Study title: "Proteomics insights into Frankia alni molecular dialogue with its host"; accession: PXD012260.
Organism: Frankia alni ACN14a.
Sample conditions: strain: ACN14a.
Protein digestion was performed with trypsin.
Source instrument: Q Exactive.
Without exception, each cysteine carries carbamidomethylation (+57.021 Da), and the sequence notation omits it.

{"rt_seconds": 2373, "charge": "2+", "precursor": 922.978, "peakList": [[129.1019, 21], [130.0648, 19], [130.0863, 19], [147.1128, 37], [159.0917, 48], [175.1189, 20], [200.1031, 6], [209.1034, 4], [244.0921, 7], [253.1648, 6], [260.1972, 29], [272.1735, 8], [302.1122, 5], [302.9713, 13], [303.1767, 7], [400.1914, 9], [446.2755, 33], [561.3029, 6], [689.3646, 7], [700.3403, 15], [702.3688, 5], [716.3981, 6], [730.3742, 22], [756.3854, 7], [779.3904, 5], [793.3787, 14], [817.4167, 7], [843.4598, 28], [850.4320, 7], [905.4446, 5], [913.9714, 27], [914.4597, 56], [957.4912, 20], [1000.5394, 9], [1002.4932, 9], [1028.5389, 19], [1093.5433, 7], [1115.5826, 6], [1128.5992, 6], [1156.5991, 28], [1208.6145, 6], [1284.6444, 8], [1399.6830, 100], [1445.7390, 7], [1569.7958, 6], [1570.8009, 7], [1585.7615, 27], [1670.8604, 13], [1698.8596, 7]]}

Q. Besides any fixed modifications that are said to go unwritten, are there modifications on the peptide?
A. No.

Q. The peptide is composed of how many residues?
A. Its length is 15 residues.

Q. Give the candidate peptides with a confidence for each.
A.
#1 LRETTELNAQQDWLK (0.99)

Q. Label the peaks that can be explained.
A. 1399.68 (b_12); 914.46 (precursor-NH3++); 159.09 (W immonium); 147.11 (y_1); 446.28 (y_3); 260.20 (y_2); 1156.60 (b_10); 843.46 (b_7); 1585.76 (b_13); 913.97 (precursor-H2O++); 730.37 (b_6); 129.10 (y_1-H2O); 957.49 (b_8); 1028.54 (b_9); 130.09 (y_1-NH3); 700.34 (b_12++); 793.38 (b_13++); 1670.86 (a_14); 1000.54 (a_9); 1002.49 (y_8); 1284.64 (b_11); 689.36 (y_5); 1698.86 (b_14); 244.09 (QD internal); 817.42 (y_6); 561.30 (y_4); 253.16 (b_2-NH3); 1128.60 (a_10); 200.10 (AQ internal); 1115.58 (y_9); 302.11 (DW internal); 779.39 (y_13-H2O++)